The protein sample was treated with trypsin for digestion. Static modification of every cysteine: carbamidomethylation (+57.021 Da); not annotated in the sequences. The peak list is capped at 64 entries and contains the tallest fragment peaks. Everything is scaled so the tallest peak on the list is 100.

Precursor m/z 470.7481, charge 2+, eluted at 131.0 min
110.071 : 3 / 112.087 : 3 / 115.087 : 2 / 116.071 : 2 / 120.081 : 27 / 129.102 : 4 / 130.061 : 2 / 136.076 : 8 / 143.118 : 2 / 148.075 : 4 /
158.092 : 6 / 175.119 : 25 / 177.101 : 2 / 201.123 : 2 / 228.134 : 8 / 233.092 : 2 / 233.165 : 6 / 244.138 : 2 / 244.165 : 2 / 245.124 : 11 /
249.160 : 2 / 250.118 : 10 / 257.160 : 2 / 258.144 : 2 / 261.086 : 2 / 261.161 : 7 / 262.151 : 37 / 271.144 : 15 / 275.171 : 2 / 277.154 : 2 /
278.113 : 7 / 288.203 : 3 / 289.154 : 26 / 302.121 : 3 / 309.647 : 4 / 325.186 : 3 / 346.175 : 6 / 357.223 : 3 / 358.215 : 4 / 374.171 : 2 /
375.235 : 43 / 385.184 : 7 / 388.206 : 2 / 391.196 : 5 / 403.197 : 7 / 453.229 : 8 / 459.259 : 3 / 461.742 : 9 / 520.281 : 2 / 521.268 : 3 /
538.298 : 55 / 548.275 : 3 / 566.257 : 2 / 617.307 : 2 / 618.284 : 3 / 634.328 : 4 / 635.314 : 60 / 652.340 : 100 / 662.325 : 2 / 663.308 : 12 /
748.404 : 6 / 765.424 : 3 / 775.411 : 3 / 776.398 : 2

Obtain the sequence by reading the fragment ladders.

With a charge of 2+, the precursor at m/z 470.7481 amounts to 939.482 Da as a neutral molecule.

The y ladder begins at 19.018 (water plus a proton) and is read from the C-terminus:
y1 175.119: +156.101 = R
y2 262.151: +87.032 = S
y3 375.235: +113.084 = L/I
y4 538.298: +163.063 = Y
y5 652.340: +114.042 = N
y6 765.424: +113.084 = L/I
Beyond the last y ion, up to the whole peptide (MH+): 175.06 = F with the terminal +27.99

In the b series, reading runs from the N-terminus and begins at a proton (1.007):
b(n) 289.154: +288.147 = an unread stretch
b(n) 403.197: +114.043 = N
b(n) 566.257: +163.060 = Y
Last b -> MH+ - H2O (whole peptide): 356.22 = an unread stretch

Peptide match (+27.99)-FLNYLSR; calc. mass 939.481 Da. Caveat: nothing in these steps tells L from I.

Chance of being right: 90%
Interpreted peaks: 652.340 [y5]; 635.314 [y5-NH3]; 538.298 [y4]; 375.235 [y3]; 262.151 [y2]; 120.081 [immonium F]; 289.154 [b2]; 175.119 [y1]; 271.144 [b2-H2O]; 245.124 [y2-NH3]; 250.118 [int. NY-CO]; 461.742 [precursor-H2O 2+]; 136.076 [immonium Y]; 228.134 [int. LN]; 261.161 [a2]; 278.113 [int. NY]; 403.197 [b3]; 385.184 [b3-H2O]; 748.404 [y6-NH3]; 158.092 [y1-NH3]; 391.196 [int. LNY]; 148.075 [a1]; 634.328 [y5-H2O]; 521.268 [y4-NH3]; 765.424 [y6]; 357.223 [y3-H2O]; 112.087 [immonium R-NH3]; 249.160 [int. YL-CO]; 201.123 [int. LS]; 277.154 [int. YL]; 566.257 [b4]; 244.138 [y2-H2O]